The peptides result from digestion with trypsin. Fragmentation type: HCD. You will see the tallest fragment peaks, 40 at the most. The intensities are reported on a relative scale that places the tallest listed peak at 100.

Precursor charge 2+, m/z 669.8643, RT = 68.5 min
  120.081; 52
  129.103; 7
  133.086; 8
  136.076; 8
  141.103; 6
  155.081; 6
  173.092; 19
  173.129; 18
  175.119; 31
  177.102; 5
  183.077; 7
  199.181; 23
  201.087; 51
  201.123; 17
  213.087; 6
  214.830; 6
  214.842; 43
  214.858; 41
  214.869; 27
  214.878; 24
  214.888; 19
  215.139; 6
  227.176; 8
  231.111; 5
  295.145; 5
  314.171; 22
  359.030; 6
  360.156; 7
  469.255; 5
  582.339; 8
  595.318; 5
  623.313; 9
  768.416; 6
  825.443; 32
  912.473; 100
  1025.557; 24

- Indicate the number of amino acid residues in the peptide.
  11 residues.

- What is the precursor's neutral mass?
  1337.714 Da; that is (m/z − 1.00728) times 2.

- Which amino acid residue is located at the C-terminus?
  R = arginine.

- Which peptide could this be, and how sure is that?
  EALISGWLFFR, probability 99%

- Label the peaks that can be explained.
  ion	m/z
F immonium	120.081
a2	173.092
int. IS-CO	173.129
y1	175.119
b2-H2O	183.077
int. LI-CO	199.181
b2	201.087
int. IS	201.123
int. LI	227.176
int. FF	295.145
b3	314.171
y3	469.255
y4	582.339
y5	768.416
y6	825.443
y7	912.473
y8	1025.557

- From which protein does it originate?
  Sarcoplasmic/endoplasmic reticulum calcium ATPase 3 (ATP2A3, Q93084, Homo sapiens), residues 826 to 836.

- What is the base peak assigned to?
  The signal at m/z 912.473 corresponds to y7, namely the last 7 residues (SGWLFFR), charge 1+.